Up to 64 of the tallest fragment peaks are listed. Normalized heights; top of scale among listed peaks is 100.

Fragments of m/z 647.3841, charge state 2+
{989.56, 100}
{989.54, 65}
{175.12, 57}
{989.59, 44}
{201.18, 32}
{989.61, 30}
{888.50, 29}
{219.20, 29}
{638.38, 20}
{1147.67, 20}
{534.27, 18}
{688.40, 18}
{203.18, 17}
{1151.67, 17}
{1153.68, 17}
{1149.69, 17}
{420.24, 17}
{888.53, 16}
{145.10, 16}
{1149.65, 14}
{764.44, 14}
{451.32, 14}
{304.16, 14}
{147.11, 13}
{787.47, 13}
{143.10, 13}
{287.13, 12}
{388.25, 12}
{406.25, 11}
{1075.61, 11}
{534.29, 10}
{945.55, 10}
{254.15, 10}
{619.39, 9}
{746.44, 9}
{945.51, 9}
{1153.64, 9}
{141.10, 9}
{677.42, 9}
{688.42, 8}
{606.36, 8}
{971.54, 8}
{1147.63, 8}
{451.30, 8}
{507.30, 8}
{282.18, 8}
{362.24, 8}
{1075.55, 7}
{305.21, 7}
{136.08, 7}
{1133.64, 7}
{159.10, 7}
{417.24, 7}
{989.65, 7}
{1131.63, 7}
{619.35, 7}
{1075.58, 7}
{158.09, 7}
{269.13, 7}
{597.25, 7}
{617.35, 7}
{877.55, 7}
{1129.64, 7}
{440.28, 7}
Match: (+304.21)-TTVASLLER - 99%
Chemical formula: C49[13C]7H100N15[15N]O18
Precursor error: -5.4 ppm
Intensity explained: 25%
Bond coverage: 8 of 8
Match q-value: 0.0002
Explained peaks: y1-NH3 158.09; y1 175.12; y2-NH3 287.13; y2 304.16; cleaved tag 305.21; b1 406.25; y3 417.24; b2 507.30; b3 606.36; y5 617.35; precursor-H2O^2 638.38; b4 677.42; y6 688.40; b5-H2O 746.44; b5 764.44; y7 787.47; y8 888.50

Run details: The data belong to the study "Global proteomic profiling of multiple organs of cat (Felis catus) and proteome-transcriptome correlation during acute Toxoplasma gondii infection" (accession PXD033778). Source organism: Felis catus. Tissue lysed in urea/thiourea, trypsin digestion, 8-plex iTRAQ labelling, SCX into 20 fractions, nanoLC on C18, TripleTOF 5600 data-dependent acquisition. The digesting enzyme was trypsin. Instrument of acquisition: TripleTOF 5600.